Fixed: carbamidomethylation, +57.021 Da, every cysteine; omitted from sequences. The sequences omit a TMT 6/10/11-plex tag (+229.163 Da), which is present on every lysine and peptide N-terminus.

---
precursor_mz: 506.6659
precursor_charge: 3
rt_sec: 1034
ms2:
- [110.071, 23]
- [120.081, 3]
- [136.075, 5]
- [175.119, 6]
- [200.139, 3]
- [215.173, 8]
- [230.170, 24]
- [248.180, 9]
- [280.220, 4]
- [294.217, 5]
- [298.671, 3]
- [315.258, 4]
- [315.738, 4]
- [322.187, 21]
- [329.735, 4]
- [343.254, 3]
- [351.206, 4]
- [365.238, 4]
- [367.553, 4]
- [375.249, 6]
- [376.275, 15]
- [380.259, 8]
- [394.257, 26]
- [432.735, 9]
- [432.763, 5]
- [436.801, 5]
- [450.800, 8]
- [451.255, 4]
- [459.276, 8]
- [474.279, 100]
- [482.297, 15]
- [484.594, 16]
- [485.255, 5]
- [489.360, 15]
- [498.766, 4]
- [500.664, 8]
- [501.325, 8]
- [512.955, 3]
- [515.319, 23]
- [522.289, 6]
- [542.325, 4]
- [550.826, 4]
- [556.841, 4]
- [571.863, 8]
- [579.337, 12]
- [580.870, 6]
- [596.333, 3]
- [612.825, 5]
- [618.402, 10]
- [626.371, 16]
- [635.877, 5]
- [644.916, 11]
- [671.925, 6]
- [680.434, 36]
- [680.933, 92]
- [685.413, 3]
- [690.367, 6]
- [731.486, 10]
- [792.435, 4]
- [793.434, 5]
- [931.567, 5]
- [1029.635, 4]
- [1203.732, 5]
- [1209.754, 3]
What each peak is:
mz,ion
376.275,y1 +K
489.360,y2 +L
618.402,y3 +E
731.486,y4 +L
931.567,y6 +AE
294.217,b1++ +K
329.735,b2++ +A
394.257,b3++ +E
450.800,b4++ +L
1029.635,b5 +E
515.319,b5++
571.863,b6++ +L
500.664,precursor-H2O+++
230.170,tag ion
Potential peptides:
* KAELELK [firm]
Mods: only the fixed ones
Elemental formula: C61[13C]12H127N12[15N]3O18
Mass error: -2.5 ppm
Cleavages seen: 6 of 6
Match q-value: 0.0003
Source protein: J domain-containing protein (CTHT_0070140, G0SHI5)
Taxon: Chaetomium thermophilum
Precursor neutral mass: 1516.976 Da
Residues the ladder does not order: none

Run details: Sampled organism(s): Thermochaetoides thermophila. Sample details: strain: CGMCC 3.17990; material: mycelium; medium: CCM medium; time: 3 days growth; temperature: 30, 50 and 55 °C mixed in one TMT set; fraction: 6. Proteolysis: trypsin. Acquired on Q Exactive Plus with HCD.